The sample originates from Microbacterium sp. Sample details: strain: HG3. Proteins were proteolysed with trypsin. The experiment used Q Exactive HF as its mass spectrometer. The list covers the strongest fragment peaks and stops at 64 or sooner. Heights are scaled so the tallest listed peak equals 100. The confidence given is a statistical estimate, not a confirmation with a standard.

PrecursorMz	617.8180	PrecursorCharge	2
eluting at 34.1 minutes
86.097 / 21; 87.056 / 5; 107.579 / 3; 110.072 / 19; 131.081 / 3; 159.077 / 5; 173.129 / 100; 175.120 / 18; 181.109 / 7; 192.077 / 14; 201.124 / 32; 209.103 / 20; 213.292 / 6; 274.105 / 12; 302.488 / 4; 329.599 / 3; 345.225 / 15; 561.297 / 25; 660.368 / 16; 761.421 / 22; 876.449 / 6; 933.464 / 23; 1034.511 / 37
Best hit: SLTGDTVTDVAR (firm)
Modified residues: none
Chemical formula: C50H87N15O21
Monoisotopic mass: 1233.6201 Da
Precursor mass error: +1.1 ppm
Ions assigned:
- 86.097: imm. L/I
- 131.081: int. TG-CO
- 159.077: int. TG
- 173.129: a2
- 175.120: y1
- 201.124: b2
- 274.105: int. TGD
- 345.225: y3
- 561.297: y5
- 660.368: y6
- 761.421: y7
- 876.449: y8
- 933.464: y9
- 1034.511: y10